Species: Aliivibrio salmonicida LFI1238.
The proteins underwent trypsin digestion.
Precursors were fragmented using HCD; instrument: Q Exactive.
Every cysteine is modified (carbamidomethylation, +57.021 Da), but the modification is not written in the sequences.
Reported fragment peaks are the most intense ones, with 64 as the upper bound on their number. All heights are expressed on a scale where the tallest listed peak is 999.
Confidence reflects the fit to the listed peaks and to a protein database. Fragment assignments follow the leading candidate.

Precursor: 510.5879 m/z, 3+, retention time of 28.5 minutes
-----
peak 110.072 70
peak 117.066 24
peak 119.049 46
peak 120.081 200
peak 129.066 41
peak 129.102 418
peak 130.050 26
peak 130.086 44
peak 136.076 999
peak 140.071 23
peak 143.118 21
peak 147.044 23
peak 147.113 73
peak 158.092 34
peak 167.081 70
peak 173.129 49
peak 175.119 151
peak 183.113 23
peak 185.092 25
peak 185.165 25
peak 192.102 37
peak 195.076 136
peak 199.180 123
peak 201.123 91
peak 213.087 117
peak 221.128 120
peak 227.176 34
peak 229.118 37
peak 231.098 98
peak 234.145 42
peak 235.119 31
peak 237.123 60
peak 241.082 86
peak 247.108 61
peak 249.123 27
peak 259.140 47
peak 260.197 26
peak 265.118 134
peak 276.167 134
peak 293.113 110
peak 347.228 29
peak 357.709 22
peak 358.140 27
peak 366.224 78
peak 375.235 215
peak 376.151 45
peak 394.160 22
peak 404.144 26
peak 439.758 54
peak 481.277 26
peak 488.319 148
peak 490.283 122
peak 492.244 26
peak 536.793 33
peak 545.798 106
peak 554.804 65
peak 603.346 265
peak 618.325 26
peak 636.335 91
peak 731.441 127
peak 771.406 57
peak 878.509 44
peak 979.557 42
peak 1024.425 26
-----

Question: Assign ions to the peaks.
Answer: 175.119 y1+, 276.167 y2+, 375.235 y3+, 488.319 y4+, 603.346 y5+, 731.441 y6+, 366.224 y6++, 878.509 y7+, 439.758 y7++, 979.557 y8+, 490.283 y8++, 554.804 y9++, 636.335 y10++, 158.092 y1-NH3+, 259.140 y2-NH3+, 357.709 y6-NH3++, 481.277 y8-H2O++, 545.798 y9-H2O++, 241.082 b2-H2O+, 404.144 b3-H2O+, 1024.425 b8-H2O+, 231.098 a2+, 394.160 a3+, 173.129 int VT-CO, 183.113 int VT-H2O, 201.123 int VT, 221.128 int TF-CO, 229.118 int DI, 249.123 int TF, 265.118 int EY-CO, 293.113 int EY, 492.244 int TFKD, 120.081 imm F, 136.076 imm Y

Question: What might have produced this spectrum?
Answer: {"EEYETFKDIVTR": "confident, 99%"}

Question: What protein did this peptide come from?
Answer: Citrate synthase (gltA, B6EHU9), residues 99 to 110.

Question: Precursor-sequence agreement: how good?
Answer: The calculated m/z comes out at 510.5876, for an error of +0.6 ppm.

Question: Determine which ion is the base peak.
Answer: The annotation at m/z 136.076 is imm Y, which stands for the immonium ion of tyrosine.

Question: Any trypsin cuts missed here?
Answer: 1 missed: after K7.